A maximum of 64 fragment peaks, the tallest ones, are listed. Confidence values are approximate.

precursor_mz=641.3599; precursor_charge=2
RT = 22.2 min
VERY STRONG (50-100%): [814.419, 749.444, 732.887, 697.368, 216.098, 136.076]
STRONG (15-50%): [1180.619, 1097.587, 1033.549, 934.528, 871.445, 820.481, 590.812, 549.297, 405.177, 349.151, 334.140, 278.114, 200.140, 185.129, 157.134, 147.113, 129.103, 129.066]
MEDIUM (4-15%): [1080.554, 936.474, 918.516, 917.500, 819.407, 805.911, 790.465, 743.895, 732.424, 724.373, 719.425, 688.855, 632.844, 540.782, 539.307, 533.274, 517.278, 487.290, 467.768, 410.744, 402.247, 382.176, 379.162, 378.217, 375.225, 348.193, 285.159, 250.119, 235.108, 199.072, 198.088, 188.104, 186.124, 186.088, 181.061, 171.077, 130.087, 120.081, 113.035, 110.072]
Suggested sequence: ALYNAPLHLRN - 99%
Modifications: none; Elemental formula: C58H92N18O15; Share of listed intensity explained: 37%; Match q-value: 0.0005; Protein: Large ribosomal subunit protein uL24 (rpl24, Q6LXE2); Location: 15-25; Species: Methanococcus maripaludis; Precursor neutral mass: 1280.705 Da; Specificity: one end was not made by the enzyme; Order taken from the database: A1-L2, P6-L7, L9-N11
Peak annotations: {"402.247": "y3+", "539.307": "y4+", "749.444": "y6+", "375.225": "y6++", "820.481": "y7+", "410.744": "y7++", "934.528": "y8+", "467.768": "y8++", "1097.587": "y9+", "549.297": "y9++", "185.129": "b2+", "348.193": "b3+", "533.274": "b5+", "732.424": "y6-NH3+", "917.500": "y8-NH3+", "1080.554": "y9-NH3+", "540.782": "y9-NH3++", "157.134": "a2+", "632.844": "precursor-NH3++", "349.151": "internal-YNA", "110.072": "immonium H", "136.076": "immonium Y"}

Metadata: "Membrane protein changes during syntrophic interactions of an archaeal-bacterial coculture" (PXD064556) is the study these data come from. The study covers Nitratidesulfovibrio vulgaris str. Hildenborough and Methanococcus maripaludis S2. Sample details: treatment: monoculture; material: whole cells; medium: CCMA medium, anaerobic, 37 °C; time: stationary phase. The proteins had been digested by trypsin. Run on Orbitrap Exploris 480, fragmented with HCD.